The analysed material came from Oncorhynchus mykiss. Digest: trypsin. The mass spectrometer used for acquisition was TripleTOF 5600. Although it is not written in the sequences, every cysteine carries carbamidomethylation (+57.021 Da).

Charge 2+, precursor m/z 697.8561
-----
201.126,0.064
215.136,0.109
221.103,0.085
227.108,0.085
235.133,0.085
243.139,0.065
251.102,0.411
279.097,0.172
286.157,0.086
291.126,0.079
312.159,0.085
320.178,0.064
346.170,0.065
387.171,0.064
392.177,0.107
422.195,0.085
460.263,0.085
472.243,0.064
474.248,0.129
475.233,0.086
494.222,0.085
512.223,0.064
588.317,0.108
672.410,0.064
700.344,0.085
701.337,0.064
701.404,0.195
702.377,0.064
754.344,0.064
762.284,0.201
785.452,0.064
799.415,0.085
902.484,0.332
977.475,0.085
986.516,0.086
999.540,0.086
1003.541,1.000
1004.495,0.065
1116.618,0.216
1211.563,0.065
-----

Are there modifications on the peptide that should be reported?
Modifications to report: none.

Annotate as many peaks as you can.
a2	251.102
b2	279.097
b3	392.177
y3	460.263
y4	588.317
y5	701.404
y7	902.484
y8-17	986.516
y8	1003.541
y9	1116.618

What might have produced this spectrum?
{"DYITSNLQWVR": "confident"}